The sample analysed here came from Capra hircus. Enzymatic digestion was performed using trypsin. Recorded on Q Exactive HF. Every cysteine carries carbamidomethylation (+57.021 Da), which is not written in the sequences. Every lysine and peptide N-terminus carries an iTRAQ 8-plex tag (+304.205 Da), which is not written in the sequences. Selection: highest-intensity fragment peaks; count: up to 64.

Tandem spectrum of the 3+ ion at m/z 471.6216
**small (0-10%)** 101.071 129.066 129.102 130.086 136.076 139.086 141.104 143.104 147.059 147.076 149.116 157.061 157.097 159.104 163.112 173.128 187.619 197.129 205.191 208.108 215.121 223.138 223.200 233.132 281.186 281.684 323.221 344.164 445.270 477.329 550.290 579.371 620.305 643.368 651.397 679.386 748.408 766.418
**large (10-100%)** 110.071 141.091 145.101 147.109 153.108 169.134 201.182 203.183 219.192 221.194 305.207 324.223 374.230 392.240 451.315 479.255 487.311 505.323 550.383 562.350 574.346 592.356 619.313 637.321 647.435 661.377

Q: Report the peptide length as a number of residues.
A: Peptide length = 8 residues.

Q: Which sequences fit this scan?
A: SLSSSPVK (prob. 99%)

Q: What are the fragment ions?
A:
tag ion: 305.207
y3++: 324.223
b1: 392.240
y1: 451.315
a2: 477.329
b2-H2O: 487.311
b2: 505.323
y2: 550.383
b3-H2O: 574.346
b3: 592.356
y3: 647.435
a4: 651.397
b4-H2O: 661.377
b4: 679.386
b5-H2O: 748.408
b5: 766.418

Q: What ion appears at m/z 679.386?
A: The ion b4 accounts for m/z 679.386: the first 4 residues (SLSS), charge 1+.

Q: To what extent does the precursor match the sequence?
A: The computed m/z is 471.6238; the error is therefore -4.7 ppm.